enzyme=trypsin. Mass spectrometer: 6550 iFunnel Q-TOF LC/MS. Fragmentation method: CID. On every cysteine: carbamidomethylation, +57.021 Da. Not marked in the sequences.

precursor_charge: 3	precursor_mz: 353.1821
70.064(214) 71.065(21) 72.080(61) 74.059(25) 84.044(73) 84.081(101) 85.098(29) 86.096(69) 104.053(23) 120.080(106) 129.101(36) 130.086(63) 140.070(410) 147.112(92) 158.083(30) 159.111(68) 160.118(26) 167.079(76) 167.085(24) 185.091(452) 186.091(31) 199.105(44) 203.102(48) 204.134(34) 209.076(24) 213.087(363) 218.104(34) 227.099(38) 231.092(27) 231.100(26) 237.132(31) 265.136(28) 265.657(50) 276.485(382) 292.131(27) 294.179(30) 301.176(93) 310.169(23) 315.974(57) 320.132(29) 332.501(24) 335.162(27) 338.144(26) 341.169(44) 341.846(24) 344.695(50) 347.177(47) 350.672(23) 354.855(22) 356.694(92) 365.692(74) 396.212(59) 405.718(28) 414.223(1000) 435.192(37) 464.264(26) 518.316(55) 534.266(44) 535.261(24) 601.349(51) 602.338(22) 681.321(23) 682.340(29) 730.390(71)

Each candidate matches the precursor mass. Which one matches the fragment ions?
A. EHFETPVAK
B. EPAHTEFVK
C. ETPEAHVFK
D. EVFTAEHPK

Candidate C, ETPEAHVFK.

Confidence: 99%
Assigned peaks: y1 (147.11) | y1²⁺ (74.06) | y2 (294.18) | y4²⁺ (265.66) | y5 (601.35) | y5²⁺ (301.18) | y6 (730.39) | y6²⁺ (365.69) | y7²⁺ (414.22) | y7³⁺ (276.49) | y8³⁺ (310.17) | b2 (231.10) | y1-H2O (129.10) | y1-NH3 (130.09) | y6-H2O²⁺ (356.69) | y7-NH3²⁺ (405.72) | b2-H2O (213.09) | a2 (203.10) | p-H2O³⁺ (347.18) | int TP (199.11) | int HV (237.13) | int EAH-H2O (320.13) | int EAH (338.14) | int PEAHV (534.27) | Imm-P (70.06) | Imm-V (72.08) | Imm-E-H2O (84.04) | Imm-K-NH3 (84.08) | Imm-F (120.08)